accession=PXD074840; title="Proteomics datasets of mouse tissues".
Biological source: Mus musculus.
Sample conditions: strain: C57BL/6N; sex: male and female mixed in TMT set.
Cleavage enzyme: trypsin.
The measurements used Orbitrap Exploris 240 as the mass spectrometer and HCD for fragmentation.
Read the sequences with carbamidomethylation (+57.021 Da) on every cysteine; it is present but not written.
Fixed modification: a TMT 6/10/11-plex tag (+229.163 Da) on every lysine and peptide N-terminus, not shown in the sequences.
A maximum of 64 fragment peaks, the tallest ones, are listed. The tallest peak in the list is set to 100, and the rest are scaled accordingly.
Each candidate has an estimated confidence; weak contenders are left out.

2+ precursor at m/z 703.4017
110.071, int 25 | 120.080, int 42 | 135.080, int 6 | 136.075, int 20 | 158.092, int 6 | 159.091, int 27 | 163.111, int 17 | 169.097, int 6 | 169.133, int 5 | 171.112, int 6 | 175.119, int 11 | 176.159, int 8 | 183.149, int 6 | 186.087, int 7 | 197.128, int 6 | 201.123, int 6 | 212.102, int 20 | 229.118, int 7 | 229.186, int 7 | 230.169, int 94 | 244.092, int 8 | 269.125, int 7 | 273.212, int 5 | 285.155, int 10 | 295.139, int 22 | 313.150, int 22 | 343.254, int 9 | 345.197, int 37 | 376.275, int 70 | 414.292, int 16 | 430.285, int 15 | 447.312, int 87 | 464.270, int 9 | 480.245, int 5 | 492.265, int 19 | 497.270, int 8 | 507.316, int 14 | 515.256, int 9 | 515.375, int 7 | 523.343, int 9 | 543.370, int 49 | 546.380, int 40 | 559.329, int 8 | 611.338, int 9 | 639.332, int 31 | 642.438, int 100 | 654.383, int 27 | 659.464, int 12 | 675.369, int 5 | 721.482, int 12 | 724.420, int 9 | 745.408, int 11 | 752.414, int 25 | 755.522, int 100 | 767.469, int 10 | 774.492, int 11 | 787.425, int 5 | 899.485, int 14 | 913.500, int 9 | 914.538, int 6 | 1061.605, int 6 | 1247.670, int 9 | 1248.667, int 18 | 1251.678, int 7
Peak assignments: 120.080 [Imm-F], 230.169 [intact tag], 345.197 [b1], 376.275 [y1], 464.270 [a2], 492.265 [b2], 507.316 [y2], 611.338 [a3], 639.332 [b3], 654.383 [y3], 724.420 [a4], 752.414 [b4], 767.469 [y4], 899.485 [b5], 914.538 [y5], 1061.605 [y6]
Leading candidate: DFFLFMK
Reliability: 99%
Competing matches: none close
Mods: only the fixed ones | Formula: C64[13C]8H106N10[15N]2O14S | Theoretical neutral mass: 1404.7881 Da | Share of listed intensity explained: 34% | Bond coverage: 6 of 6 | From protein: Solute carrier organic anion transporter family member 1A4 (Slco1a4, Q9EP96) | Neutral mass: 1404.789 Da | Residues whose order the peaks leave open: none
Likely also present: SLLVIPNTLAVNAAQDSTDLVAK, charge 4, m/z 703.66; its peaks: 430.285 [b2], 447.312 [y2], 543.370 [b3], 546.380 [y3], 642.438 [b4], 659.464 [y4], 755.522 [b5], 774.492 [y5]